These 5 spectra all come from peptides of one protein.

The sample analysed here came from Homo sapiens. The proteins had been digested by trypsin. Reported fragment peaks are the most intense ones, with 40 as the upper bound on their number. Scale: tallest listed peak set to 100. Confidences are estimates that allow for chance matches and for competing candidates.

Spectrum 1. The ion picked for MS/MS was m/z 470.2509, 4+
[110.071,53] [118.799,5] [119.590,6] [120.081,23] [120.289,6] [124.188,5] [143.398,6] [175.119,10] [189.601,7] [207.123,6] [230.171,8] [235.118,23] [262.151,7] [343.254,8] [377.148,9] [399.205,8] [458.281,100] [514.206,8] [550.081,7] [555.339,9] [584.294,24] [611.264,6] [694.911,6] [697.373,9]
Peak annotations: [(175.119, "y1"), (262.151, "y2"), (584.294, "y5"), (697.373, "y6"), (343.254, "b1"), (458.281, "b2"), (555.339, "b3"), (207.123, "int(PH-CO)"), (235.118, "int(PH)"), (377.148, "int(FND)"), (514.206, "int(HFND)"), (110.071, "Imm-H"), (120.081, "Imm-F"), (230.171, "tag ion")]
Call: [TMT6plex]-LDPHFNDILGQHSR
Match probability: 99%

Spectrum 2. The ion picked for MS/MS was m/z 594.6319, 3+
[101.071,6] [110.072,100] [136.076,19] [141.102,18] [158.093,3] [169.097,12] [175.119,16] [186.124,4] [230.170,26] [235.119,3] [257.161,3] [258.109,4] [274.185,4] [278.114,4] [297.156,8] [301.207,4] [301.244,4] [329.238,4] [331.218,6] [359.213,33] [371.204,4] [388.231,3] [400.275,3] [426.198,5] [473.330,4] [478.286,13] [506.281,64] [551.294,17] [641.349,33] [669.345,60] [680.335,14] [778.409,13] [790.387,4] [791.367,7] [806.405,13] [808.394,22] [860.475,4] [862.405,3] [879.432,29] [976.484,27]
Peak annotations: [(175.119, "y1"), (274.185, "y2"), (388.231, "y3"), (551.294, "y4"), (680.335, "y5"), (808.394, "y6"), (879.432, "y7"), (976.484, "y8"), (359.213, "b1"), (506.281, "b2"), (669.345, "b3"), (806.405, "b4"), (158.093, "y1-NH3"), (257.161, "y2-NH3"), (371.204, "y3-NH3"), (790.387, "y6-H2O"), (791.367, "y6-NH3"), (862.405, "y7-NH3"), (331.218, "a1"), (478.286, "a2"), (641.349, "a3"), (778.409, "a4"), (141.102, "int(PA-CO)"), (169.097, "int(PA)"), (235.119, "int(HP)"), (258.109, "int(QE)"), (278.114, "int(YN)"), (297.156, "int(PAQ)"), (426.198, "int(PAQE)"), (101.071, "Imm-Q"), (110.072, "Imm-H"), (136.076, "Imm-Y"), (230.170, "tag ion")]
Call: [TMT6plex]-EFYHPAQEYNVR
Match probability: 99%

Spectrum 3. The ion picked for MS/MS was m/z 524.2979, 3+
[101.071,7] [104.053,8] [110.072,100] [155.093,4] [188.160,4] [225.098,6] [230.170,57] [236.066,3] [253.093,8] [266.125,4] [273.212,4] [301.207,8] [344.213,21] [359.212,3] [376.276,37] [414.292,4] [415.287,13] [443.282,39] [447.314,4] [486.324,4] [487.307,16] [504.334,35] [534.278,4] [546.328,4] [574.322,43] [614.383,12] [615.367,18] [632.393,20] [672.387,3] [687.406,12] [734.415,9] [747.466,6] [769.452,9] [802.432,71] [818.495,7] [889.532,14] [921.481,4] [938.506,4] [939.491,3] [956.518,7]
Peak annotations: [(376.276, "y1"), (504.334, "y2"), (632.393, "y3"), (769.452, "y4"), (344.213, "b1"), (443.282, "b2"), (574.322, "b3"), (687.406, "b4"), (802.432, "b5"), (939.491, "b6"), (534.278, "b7^2"), (486.324, "y2-H2O"), (487.307, "y2-NH3"), (614.383, "y3-H2O"), (615.367, "y3-NH3"), (921.481, "b6-H2O"), (415.287, "a2"), (546.328, "a3"), (225.098, "int(DH-CO)"), (253.093, "int(DH)"), (266.125, "int(HQ)"), (101.071, "Imm-Q"), (104.053, "Imm-M"), (110.072, "Imm-H"), (230.170, "tag ion")]
Call: [TMT6plex]-NVMIDHQQK[TMT6plex]
Match probability: 99%

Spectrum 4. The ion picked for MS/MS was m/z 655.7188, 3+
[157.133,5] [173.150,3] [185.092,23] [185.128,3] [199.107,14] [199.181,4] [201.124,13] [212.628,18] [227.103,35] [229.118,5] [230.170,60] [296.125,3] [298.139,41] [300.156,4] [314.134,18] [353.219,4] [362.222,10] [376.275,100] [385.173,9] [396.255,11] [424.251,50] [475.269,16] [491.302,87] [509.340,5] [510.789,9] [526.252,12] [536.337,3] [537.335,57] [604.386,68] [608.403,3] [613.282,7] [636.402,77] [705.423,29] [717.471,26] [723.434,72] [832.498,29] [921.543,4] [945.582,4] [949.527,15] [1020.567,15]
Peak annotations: [(376.275, "y1"), (491.302, "y2"), (604.386, "y3"), (717.471, "y4"), (832.498, "y5"), (945.582, "y6"), (424.251, "b1"), (212.628, "b1^2"), (537.335, "b2"), (636.402, "b3"), (723.434, "b4"), (362.222, "b4^2"), (949.527, "b6"), (475.269, "b6^2"), (1020.567, "b7"), (510.789, "b7^2"), (705.423, "b4-H2O"), (353.219, "b4-H2O^2"), (396.255, "a1"), (509.340, "a2"), (608.403, "a3"), (157.133, "int(AL-CO)"), (185.092, "int(SP)"), (185.128, "int(AL)"), (199.107, "int(PE-CO)"), (201.124, "int(LD-CO)"), (227.103, "int(PE)"), (229.118, "int(LD)"), (296.125, "int(SPE-H2O)"), (298.139, "int(PEA)"), (300.156, "int(ALD)"), (314.134, "int(SPE)"), (385.173, "int(SPEA)"), (526.252, "int(PEALD)"), (230.170, "tag ion")]
Call: [TMT6plex]-H[Carbamidomethyl]LVSPEALDLLDK[TMT6plex]
Match probability: 90%

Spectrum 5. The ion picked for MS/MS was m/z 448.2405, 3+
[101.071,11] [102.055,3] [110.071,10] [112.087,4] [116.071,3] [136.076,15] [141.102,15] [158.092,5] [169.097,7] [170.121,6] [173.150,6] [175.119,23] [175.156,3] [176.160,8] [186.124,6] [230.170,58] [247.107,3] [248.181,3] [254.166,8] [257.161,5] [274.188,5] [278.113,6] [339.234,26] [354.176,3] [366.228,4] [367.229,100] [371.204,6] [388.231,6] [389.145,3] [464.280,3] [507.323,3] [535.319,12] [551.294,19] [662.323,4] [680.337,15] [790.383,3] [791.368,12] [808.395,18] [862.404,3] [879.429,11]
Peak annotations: [(175.119, "y1"), (274.188, "y2"), (388.231, "y3"), (551.294, "y4"), (680.337, "y5"), (808.395, "y6"), (879.429, "y7"), (367.229, "b1"), (464.280, "b2"), (535.319, "b3"), (158.092, "y1-NH3"), (257.161, "y2-NH3"), (371.204, "y3-NH3"), (662.323, "y5-H2O"), (790.383, "y6-H2O"), (791.368, "y6-NH3"), (862.404, "y7-NH3"), (339.234, "a1"), (507.323, "a3"), (141.102, "int(PA-CO)"), (169.097, "int(PA)"), (278.113, "int(YN)"), (101.071, "Imm-Q"), (102.055, "Imm-E"), (110.071, "Imm-H"), (112.087, "Imm-R-NH3"), (136.076, "Imm-Y"), (230.170, "tag ion")]
Call: [TMT6plex]-HPAQEYNVR
Match probability: 99%

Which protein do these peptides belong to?
Casein kinase II subunit alpha' (CSNK2A2, P19784).

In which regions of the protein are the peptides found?
NVMIDHQQK (162-170), EFYHPAQEYNVR (181-192), HPAQEYNVR (184-192), LDPHFNDILGQHSR (266-279), HLVSPEALDLLDK (292-304).

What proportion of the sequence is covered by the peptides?
The protein has 350 residues and they cover 48 of them (14%).